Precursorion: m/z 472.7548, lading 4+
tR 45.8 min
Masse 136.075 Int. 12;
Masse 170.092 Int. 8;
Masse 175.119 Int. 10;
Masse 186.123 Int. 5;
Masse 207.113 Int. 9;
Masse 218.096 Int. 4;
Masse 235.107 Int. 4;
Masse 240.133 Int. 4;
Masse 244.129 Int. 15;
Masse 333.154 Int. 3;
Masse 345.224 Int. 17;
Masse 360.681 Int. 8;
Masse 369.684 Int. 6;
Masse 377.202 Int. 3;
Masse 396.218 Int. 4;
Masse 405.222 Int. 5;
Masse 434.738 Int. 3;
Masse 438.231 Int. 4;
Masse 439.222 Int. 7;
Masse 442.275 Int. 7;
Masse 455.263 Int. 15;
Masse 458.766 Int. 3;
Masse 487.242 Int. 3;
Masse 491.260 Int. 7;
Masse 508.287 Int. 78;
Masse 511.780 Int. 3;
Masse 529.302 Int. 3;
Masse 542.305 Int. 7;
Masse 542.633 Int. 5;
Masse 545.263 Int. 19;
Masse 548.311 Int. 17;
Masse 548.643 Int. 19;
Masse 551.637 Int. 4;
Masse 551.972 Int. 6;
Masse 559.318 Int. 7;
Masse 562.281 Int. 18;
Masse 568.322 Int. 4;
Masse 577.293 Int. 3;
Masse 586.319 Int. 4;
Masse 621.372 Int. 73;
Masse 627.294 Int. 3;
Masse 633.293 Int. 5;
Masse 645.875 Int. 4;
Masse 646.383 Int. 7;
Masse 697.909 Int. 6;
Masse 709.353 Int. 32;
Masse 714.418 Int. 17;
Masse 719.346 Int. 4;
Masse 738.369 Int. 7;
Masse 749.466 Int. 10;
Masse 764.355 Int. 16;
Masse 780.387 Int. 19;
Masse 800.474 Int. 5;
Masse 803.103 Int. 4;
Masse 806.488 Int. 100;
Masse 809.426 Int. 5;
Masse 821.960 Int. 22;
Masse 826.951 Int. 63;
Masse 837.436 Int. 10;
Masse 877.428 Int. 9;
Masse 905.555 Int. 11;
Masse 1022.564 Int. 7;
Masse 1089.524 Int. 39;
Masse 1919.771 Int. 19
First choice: NMGGTHRQTVGKLYGIR
Confidence in the match: 0.99
Other candidates: n/a
Mods: none | Formula: C80H134N28O23S | Mass error: +0.2 ppm | Matched intensity: 48% | Cleavages seen: 10 of 16 | Protein match: Cartilage intermediate layer protein 1 (Cilp, Q66K08) | Protein positions: 972-988 | Species: Mus musculus
Fragment assignments: 136.075 is imm(Y); 175.119 is y1+; 186.123 is internal GK; 218.096 is a2+; 345.224 is y3+; 491.260 is y4-NH3+; 508.287 is y4+; 529.302 is y14+++; 548.311 is y15+++; 548.643 is y15+++ 13C; 559.318 is y10-NH3++; 621.372 is y5+; 714.418 is y12++; 749.466 is y6+; 806.488 is y7+; 821.960 is y15++; 905.555 is y8+

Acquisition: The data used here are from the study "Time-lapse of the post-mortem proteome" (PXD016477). Sample species: Mus musculus. Recorded for this sample: strain: CBB6F1; material: mandible (dentary); genotype: wild type; treatment: post-mortem at 21 °C; time: 24 h post-mortem. The digesting enzyme was trypsin. Instrument: Q Exactive.